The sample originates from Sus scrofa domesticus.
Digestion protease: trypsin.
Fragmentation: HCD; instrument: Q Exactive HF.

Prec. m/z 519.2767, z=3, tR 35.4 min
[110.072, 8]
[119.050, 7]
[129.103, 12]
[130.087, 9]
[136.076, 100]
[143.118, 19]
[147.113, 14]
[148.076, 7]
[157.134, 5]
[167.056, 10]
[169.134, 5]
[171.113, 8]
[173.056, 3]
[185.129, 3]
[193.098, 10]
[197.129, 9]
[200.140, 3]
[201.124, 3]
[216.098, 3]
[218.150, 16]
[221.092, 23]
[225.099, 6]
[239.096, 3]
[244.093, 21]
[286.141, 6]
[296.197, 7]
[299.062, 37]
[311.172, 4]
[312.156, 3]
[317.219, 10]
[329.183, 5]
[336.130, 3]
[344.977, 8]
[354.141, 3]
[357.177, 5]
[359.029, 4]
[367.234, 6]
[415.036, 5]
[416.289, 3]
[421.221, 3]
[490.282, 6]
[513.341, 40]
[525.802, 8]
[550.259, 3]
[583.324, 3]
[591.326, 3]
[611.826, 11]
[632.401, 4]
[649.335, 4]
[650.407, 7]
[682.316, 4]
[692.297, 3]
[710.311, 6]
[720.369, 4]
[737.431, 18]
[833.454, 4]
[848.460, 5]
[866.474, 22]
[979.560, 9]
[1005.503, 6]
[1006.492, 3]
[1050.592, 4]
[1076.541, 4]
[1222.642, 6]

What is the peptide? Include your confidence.
YGIGDALESHPVVAK
Confidence: confident, 99%

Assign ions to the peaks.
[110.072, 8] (immonium H)
[119.050, 7] (?)
[129.103, 12] (y1-H2O)
[130.087, 9] (y1-NH3)
[136.076, 100] (immonium Y)
[143.118, 19] (internal GI-CO)
[147.113, 14] (y1)
[148.076, 7] (?)
[157.134, 5] (internal AL-CO)
[167.056, 10] (?)
[169.134, 5] (internal PV-CO)
[171.113, 8] (internal GI)
[173.056, 3] (internal GD)
[185.129, 3] (internal AL)
[193.098, 10] (a2)
[197.129, 9] (internal PV)
[200.140, 3] (y2-H2O)
[201.124, 3] (y2-NH3)
[216.098, 3] (?)
[218.150, 16] (y2)
[221.092, 23] (b2)
[225.099, 6] (internal SH)
[239.096, 3] (?)
[244.093, 21] (internal GDA)
[286.141, 6] (internal IGD)
[296.197, 7] (internal PVV)
[299.062, 37] (?)
[311.172, 4] (?)
[312.156, 3] (?)
[317.219, 10] (y3)
[329.183, 5] (?)
[336.130, 3] (internal ESH-H2O)
[344.977, 8] (?)
[354.141, 3] (internal ESH)
[357.177, 5] (internal IGDA)
[359.029, 4] (?)
[367.234, 6] (internal PVVA)
[415.036, 5] (?)
[416.289, 3] (y4)
[421.221, 3] (internal SHPV)
[490.282, 6] (y9++)
[513.341, 40] (y5)
[525.802, 8] (y10++)
[550.259, 3] (?)
[583.324, 3] (?)
[591.326, 3] (?)
[611.826, 11] (y12++)
[632.401, 4] (?)
[649.335, 4] (?)
[650.407, 7] (?)
[682.316, 4] (?)
[692.297, 3] (?)
[710.311, 6] (?)
[720.369, 4] (?)
[737.431, 18] (y7)
[833.454, 4] (?)
[848.460, 5] (y8-H2O)
[866.474, 22] (y8)
[979.560, 9] (y9)
[1005.503, 6] (?)
[1006.492, 3] (?)
[1050.592, 4] (y10)
[1076.541, 4] (?)
[1222.642, 6] (y12)